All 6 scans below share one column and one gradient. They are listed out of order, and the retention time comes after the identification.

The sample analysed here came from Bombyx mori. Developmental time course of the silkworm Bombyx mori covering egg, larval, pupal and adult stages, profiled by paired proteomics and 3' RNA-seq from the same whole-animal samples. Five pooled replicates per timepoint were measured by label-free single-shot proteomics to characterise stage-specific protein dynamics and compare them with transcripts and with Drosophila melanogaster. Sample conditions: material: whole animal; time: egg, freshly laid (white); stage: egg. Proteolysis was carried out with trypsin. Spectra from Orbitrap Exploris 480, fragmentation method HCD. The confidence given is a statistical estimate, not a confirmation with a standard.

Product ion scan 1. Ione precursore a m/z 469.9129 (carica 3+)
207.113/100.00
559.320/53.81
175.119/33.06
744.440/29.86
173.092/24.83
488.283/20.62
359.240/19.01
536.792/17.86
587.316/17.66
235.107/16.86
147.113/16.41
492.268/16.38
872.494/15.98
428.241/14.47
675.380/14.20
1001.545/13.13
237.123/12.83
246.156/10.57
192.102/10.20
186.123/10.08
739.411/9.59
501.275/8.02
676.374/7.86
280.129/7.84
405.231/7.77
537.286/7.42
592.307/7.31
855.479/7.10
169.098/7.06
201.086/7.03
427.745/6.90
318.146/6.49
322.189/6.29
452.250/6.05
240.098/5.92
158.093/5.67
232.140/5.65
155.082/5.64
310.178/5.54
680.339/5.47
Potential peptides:
* AYTAEQK[Carbamidomethyl]AELAR	fairly high, 90%
Peak labels: 155.08 -> int(TA-H2O); 158.09 -> y1-NH3; 173.09 -> int(TA); 175.12 -> y1; 201.09 -> int(AE); 207.11 -> a2; 235.11 -> b2; 246.16 -> y2; 318.15 -> b3-H2O; 359.24 -> y3; 427.75 -> y7-H2O^2+; 428.24 -> y7-NH3^2+; 488.28 -> y4; 492.27 -> y8-H2O^2+; 501.28 -> y8^2+; 536.79 -> y9^2+; 559.32 -> y5; 587.32 -> y10^2+; 744.44 -> y6; 872.49 -> y7; 1001.55 -> y8
tR = 34.3 min

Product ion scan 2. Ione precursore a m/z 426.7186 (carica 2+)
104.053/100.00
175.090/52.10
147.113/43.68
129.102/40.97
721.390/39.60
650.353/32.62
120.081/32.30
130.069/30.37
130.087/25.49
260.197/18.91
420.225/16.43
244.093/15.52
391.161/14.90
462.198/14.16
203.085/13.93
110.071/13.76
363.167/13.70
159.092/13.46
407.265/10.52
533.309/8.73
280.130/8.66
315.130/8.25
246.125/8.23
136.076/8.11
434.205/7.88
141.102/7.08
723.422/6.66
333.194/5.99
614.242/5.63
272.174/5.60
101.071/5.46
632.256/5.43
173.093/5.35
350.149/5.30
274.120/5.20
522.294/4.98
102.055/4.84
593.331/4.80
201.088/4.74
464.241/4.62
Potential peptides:
* MAGADFIK	high, 99%
Peak labels: 104.05 -> immonium M; 120.08 -> immonium F; 129.10 -> y1-H2O; 130.09 -> y1-NH3; 147.11 -> y1; 175.09 -> a2; 203.09 -> b2; 244.09 -> int(GAD); 260.20 -> y2; 315.13 -> int(AGAD); 391.16 -> int(GADF); 407.27 -> y3; 522.29 -> y4; 593.33 -> y5; 650.35 -> y6; 721.39 -> y7
tR = 62.3 min

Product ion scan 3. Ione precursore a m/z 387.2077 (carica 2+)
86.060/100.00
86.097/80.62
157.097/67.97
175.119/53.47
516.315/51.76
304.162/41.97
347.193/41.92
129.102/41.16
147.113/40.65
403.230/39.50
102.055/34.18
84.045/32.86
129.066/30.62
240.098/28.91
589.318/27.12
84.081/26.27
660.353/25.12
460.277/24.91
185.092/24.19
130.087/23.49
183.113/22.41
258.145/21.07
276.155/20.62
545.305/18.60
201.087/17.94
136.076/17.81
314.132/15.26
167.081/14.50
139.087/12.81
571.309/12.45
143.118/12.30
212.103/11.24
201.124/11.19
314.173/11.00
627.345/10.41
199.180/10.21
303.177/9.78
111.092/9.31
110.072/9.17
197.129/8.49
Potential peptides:
* [Acetyl]-AAEIAEK	fairly high, 85%
* something else	very low, 15%
Peak labels: 84.05 -> immonium E-H2O; 84.08 -> immonium K-NH3; 86.06 -> a1; 86.10 -> immonium L/I; 102.06 -> immonium E; 129.10 -> y1-H2O; 130.09 -> y1-NH3; 147.11 -> y1; 157.10 -> a2; 167.08 -> b2-H2O; 185.09 -> b2; 201.09 -> int(AE); 258.15 -> y2-H2O; 276.16 -> y2; 314.13 -> b3; 314.17 -> int(AEI); 347.19 -> y3; 460.28 -> y4; 571.31 -> y5-H2O; 589.32 -> y5; 660.35 -> y6
tR = 29.3 min

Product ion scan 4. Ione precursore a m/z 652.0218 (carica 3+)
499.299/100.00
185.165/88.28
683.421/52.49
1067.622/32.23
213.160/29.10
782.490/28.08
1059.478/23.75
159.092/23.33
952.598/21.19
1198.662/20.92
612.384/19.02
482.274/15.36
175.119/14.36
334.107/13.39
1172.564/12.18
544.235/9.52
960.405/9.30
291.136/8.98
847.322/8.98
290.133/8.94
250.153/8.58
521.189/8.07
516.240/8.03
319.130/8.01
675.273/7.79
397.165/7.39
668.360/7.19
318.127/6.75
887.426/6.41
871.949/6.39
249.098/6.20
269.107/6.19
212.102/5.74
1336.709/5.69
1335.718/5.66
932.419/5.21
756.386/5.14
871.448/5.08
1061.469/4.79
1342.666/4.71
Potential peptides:
* LVFMQHMN[Deamidated]GIVAIPNIR	high, 99%
Peak labels: 175.12 -> y1; 185.17 -> a2; 212.10 -> int(PN); 213.16 -> b2; 250.15 -> y4^2+; 269.11 -> int(HM); 397.17 -> int(MQH); 482.27 -> y4-NH3; 499.30 -> y4; 544.24 -> int(FMQH); 612.38 -> y5; 668.36 -> y12^2+; 683.42 -> y6; 756.39 -> b6; 782.49 -> y7; 871.45 -> y15^2+; 871.95 -> y15^2+ 13C; 887.43 -> b7; 952.60 -> y9; 1059.48 -> b9; 1067.62 -> y10; 1172.56 -> b10; 1198.66 -> y11; 1335.72 -> y12; 1342.67 -> b12
tR = 106.0 min

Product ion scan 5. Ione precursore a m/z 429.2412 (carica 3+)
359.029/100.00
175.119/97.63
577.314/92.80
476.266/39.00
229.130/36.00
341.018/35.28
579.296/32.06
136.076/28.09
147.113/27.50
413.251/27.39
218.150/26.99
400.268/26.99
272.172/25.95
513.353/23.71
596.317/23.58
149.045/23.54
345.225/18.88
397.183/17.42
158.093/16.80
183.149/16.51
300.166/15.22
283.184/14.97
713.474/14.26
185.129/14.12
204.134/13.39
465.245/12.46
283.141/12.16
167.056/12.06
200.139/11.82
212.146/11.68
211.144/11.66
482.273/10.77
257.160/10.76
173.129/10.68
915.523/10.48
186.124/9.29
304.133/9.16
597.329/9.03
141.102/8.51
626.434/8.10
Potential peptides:
* IQESDSLIKPR	high, 98%
Peak labels: 158.09 -> y1-NH3; 175.12 -> y1; 272.17 -> y2; 400.27 -> y3; 513.35 -> y4; 626.43 -> y5; 713.47 -> y6; 915.52 -> y8
Apparently also in the isolation window: KAPANNITMAVR/3 at m/z 429.24, with 200.14 -> b2; 345.23 -> y3; 476.27 -> y4; 482.27 -> b5; 577.31 -> y5; 596.32 -> b6
tR = 46.9 min

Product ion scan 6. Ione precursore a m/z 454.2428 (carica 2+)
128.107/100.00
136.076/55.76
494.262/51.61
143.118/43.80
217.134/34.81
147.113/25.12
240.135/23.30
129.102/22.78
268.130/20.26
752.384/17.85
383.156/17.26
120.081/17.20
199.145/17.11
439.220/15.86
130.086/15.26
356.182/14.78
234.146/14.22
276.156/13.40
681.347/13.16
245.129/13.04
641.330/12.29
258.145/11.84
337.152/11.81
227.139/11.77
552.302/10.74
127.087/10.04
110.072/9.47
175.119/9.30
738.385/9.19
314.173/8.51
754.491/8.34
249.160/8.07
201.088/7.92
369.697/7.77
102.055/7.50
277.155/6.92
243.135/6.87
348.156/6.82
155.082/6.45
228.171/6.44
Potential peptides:
* [Acetyl]-IAELYEK	fairly high, 90%
Peak labels: 102.06 -> immonium E; 128.11 -> a1; 129.10 -> y1-H2O; 130.09 -> y1-NH3; 136.08 -> immonium Y; 147.11 -> y1; 199.15 -> a2; 201.09 -> int(AE); 227.14 -> b2; 243.14 -> int(EL); 249.16 -> int(LY-CO); 258.15 -> y2-H2O; 276.16 -> y2; 277.16 -> int(LY); 314.17 -> int(AEL); 356.18 -> b3; 439.22 -> y3; 552.30 -> y4; 681.35 -> y5; 752.38 -> y6
tR = 76.6 min